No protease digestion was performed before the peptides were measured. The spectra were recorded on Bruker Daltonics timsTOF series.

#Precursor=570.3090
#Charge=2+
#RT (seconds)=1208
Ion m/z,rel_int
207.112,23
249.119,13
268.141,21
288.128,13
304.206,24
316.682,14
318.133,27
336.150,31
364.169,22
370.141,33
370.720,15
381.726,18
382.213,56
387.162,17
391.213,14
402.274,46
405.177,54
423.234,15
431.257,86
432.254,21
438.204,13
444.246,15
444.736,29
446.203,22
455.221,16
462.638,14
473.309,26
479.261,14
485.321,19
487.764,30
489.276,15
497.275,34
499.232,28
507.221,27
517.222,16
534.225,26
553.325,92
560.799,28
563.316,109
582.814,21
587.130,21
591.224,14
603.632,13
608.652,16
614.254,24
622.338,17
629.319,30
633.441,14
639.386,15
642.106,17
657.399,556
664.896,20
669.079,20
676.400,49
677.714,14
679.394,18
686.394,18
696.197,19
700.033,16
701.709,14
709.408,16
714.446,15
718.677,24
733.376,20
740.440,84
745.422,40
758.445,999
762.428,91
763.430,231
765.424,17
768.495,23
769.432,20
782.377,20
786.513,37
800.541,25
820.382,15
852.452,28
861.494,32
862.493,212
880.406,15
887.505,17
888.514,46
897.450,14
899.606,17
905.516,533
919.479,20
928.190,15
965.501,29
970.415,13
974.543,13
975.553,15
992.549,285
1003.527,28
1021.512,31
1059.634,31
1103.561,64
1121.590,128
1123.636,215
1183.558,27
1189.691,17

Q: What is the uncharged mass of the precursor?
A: M = (m/z − 1.00728) × 2 = 1138.603 Da.

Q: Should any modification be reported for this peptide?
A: No, none to report.

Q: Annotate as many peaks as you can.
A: a2+ (207.112), int(FT) (249.119), int(SFT) (336.150), b3-H2O+ (364.169), y7-H2O++ (370.720), y3+ (402.274), y8-H2O++ (444.246), y8-NH3++ (444.736), y4+ (473.309), y9-H2O++ (487.764), y6-H2O+ (639.386), y6+ (657.399), y7-H2O+ (740.440), y7+ (758.445), y8-H2O+ (887.505), y8+ (905.516), b9+ (965.501), y9-H2O+ (974.543), y9-H2O+ iso1 (975.553), y9+ (992.549)

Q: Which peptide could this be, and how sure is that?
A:
  FSFTSPAVKR, 99%

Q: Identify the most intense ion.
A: That's y7+ at m/z 758.445, in other words the last 7 residues (TSPAVKR), charge 1+.

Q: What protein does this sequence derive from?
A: Mothers against decapentaplegic homolog 5 (SMAD5, Q99717), residues 8 to 17 (other genes whose proteins hold it: 2).